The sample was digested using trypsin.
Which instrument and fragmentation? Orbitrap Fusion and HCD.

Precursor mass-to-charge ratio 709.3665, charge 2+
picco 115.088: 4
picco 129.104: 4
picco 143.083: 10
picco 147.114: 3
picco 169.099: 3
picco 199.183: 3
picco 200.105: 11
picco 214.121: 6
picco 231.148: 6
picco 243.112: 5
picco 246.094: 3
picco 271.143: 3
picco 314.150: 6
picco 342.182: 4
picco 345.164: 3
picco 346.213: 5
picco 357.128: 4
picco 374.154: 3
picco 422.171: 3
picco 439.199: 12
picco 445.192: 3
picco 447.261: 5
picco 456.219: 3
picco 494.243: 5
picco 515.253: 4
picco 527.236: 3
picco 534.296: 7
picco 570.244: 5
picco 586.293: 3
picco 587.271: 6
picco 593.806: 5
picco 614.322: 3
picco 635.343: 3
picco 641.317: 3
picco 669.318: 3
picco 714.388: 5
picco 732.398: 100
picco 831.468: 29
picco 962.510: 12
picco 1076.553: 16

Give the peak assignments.
147.114 is y1+ +K | 346.213 is y4+ +GAA | 447.261 is y5+ +T | 534.296 is y6+ +S | 635.343 is y7+ +T | 732.398 is y8+ +P | 831.468 is y9+ +V | 962.510 is y10+ +M | 1076.553 is y11+ +N | 143.083 is b2+ +AA | 214.121 is b3+ +A | 342.182 is b4+ +Q | 587.271 is b6+ +NM | 129.104 is y1-H2O+ | 714.388 is y8-H2O+ | 593.806 is y12-H2O++ | 439.199 is b5-NH3+ | 570.244 is b6-NH3+ | 115.088 is a2+ | 200.105 is internal AQ | 243.112 is internal QN | 246.094 is internal NM | 271.143 is internal AAQ | 314.150 is internal AQN | 345.164 is internal NMV | 374.154 is internal QNM | 445.192 is internal AQNM | 515.253 is internal PTSTGA

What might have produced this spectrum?
AAAQNMVPTSTGAAK [near certain, 99%]

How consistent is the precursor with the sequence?
The m/z should be 709.3588 in theory, so the error is +10.8 ppm.

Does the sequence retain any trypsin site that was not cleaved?
None were missed.

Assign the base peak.
At m/z 732.398 the ion is y8+, which denotes the last 8 residues (PTSTGAAK), charge 1+.